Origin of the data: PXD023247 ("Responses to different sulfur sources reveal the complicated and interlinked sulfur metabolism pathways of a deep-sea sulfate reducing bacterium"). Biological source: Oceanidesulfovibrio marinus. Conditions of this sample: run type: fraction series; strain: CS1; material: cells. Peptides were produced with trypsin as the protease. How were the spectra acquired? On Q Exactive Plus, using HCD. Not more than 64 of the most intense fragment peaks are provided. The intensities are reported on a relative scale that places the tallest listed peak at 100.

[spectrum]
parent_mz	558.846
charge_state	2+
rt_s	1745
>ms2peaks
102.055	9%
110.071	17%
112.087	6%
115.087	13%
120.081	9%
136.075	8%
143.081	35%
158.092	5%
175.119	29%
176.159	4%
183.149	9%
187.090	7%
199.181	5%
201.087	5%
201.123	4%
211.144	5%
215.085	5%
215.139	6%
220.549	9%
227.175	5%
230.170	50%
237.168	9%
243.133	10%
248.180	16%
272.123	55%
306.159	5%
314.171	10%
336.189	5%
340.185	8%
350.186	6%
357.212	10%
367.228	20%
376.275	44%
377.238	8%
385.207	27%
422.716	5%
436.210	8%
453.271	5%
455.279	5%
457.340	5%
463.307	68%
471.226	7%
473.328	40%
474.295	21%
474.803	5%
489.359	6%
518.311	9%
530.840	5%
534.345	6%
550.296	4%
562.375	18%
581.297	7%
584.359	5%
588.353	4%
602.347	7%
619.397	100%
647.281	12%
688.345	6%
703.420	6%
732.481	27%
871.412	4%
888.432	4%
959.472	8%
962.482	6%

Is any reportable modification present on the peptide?
Yes, namely a TMT 6/10/11-plex tag on K9.

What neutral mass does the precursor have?
Applying (m/z − 1.00728) × 2 yields 1115.677 Da.

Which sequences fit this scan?
- AAELLGVSK(tmt) | 99%

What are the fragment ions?
- 376.275: y1 +K(tmt)
- 463.307: y2 +S
- 562.375: y3 +V
- 619.397: y4 +G
- 732.481: y5 +L
- 143.081: b2 +AA
- 272.123: b3 +E
- 385.207: b4 +L
- 115.087: a2
- 357.212: a4
- 199.181: internal-LL-CO
- 201.087: internal-AE
- 215.139: internal-EL-CO
- 227.175: internal-LL
- 243.133: internal-EL
- 314.171: internal-AEL
- 102.055: imm E
- 230.170: whole tag